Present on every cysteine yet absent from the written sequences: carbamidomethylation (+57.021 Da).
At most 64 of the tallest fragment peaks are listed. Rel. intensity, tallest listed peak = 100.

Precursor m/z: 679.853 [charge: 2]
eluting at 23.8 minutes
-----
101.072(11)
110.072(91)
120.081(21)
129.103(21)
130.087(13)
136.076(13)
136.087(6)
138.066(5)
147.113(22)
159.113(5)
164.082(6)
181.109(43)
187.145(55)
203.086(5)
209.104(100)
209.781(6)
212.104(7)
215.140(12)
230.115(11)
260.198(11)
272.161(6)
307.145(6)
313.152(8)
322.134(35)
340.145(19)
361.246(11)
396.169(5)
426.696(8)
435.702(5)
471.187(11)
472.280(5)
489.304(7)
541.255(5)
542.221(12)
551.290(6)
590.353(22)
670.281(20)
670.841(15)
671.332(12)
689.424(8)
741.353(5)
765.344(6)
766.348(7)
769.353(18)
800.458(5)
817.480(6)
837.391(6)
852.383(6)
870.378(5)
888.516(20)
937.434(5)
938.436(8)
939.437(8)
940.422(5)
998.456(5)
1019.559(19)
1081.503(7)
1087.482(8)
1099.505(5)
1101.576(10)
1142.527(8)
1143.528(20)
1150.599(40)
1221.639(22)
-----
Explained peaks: 147.113 is y1, 260.198 is y2, 361.246 is y3, 489.304 is y4, 590.353 is y5, 689.424 is y6, 817.480 is y7, 888.516 is y8, 1019.559 is y9, 1150.599 is y10, 1221.639 is y11, 209.104 is b2, 340.145 is b3, 471.187 is b4, 542.221 is b5, 670.281 is b6, 769.353 is b7, 435.702 is b8++, 998.456 is b9, 1099.505 is b10, 129.103 is y1-H2O, 130.087 is y1-NH3, 472.280 is y4-NH3, 800.458 is y7-NH3, 322.134 is b3-H2O, 852.383 is b8-H2O, 426.696 is b8-H2O++, 1081.503 is b10-H2O, 541.255 is b10-H2O++, 181.109 is a2, 741.353 is a7, 670.841 is prec-H2O++, 671.332 is prec-NH3++, 187.145 is internal TL-CO, 203.086 is internal AM, 212.104 is internal TQ-H2O, 215.140 is internal TL, 230.115 is internal TQ, 101.072 is Imm-Q, 110.072 is Imm-H
Plausible peptides:
1. HAMMAQVTQTLK [high]
Modifications: none; Elemental formula: C57H99N17O17S2; Calculated mass: 1357.6846 Da; Intensity explained: 80%; Bond coverage: 11 of 11; Stretches of unproven order: none

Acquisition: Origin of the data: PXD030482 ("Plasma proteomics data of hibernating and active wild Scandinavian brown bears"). The sample was taken from Ursus arctos arctos. Experimental condition: material: blood plasma (EDTA); extract: 50K MWCO filter permeate. The sample was digested using trypsin. Spectra were recorded on Q Exactive HF using HCD fragmentation.